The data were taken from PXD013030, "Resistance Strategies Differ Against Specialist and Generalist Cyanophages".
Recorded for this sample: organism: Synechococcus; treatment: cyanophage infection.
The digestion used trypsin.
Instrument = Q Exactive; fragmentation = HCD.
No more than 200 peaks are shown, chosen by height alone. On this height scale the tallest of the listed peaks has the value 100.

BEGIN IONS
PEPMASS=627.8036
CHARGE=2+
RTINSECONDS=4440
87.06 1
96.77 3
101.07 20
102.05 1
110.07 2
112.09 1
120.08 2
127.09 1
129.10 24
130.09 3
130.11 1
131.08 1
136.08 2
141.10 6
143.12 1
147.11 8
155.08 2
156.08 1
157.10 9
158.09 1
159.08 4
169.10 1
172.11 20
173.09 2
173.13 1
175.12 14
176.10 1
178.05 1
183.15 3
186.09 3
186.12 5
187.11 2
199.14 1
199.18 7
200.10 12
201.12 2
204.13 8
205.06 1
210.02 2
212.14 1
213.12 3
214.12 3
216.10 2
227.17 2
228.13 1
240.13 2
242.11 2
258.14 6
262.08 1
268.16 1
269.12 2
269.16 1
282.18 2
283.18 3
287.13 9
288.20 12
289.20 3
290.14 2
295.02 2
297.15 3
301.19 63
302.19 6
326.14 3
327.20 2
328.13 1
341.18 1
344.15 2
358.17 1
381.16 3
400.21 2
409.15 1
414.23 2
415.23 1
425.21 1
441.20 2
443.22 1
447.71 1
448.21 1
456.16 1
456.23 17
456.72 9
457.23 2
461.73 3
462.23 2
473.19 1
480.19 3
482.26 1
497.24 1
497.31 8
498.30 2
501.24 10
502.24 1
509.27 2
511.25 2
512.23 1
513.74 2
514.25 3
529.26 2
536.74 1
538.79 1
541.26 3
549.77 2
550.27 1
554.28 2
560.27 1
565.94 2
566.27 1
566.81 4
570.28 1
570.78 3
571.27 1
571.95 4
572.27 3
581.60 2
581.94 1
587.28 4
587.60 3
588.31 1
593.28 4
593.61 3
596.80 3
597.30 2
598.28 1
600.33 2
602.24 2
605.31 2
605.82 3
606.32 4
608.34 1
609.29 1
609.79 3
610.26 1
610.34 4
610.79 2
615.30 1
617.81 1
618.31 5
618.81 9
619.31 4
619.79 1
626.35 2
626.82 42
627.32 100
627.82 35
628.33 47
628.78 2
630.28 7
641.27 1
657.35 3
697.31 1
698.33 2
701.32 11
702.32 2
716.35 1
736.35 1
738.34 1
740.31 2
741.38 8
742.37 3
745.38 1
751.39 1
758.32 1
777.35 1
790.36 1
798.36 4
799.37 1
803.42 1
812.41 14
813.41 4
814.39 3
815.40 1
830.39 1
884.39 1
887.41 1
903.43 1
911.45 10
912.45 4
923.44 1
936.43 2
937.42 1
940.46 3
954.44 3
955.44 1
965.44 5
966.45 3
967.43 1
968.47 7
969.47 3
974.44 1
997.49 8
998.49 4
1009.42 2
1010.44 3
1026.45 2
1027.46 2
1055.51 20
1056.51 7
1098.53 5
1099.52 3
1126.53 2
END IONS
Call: (+57.02)-AASGPIAEPNDR [highly likely]
Molecular formula: C51H83N17O20 | Mass error: -5.9 ppm | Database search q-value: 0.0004
Annotated peaks: 87.06 [Imm-N] | 101.07 [a1] | 102.05 [Imm-E] | 112.09 [Imm-R-NH3] | 158.09 [y1-NH3] | 172.11 [a2] | 175.12 [y1] | 200.10 [b2] | 216.10 [ASG internal] | 242.11 [SGP internal] | 268.16 [GPI internal] | 269.12 [b3-H2O] | 282.18 [PIA internal] | 287.13 [b3] | 290.14 [y2] | 326.14 [b4-H2O] | 344.15 [b4] | 441.20 [b5] | 447.71 [y8-NH3++] | 456.23 [y8++] | 456.72 [y8++ iso1] | 457.23 [y8++ iso2] | 501.24 [y4] | 502.24 [y4 iso1] | 630.28 [y5] | 701.32 [y6] | 702.32 [y6 iso1] | 736.35 [b8-H2O] | 814.39 [y7] | 815.40 [y7 iso1] | 911.45 [y8] | 912.45 [y8 iso1] | 968.47 [y9] | 969.47 [y9 iso1] | 1055.51 [y10] | 1056.51 [y10 iso1] | 1126.53 [y11]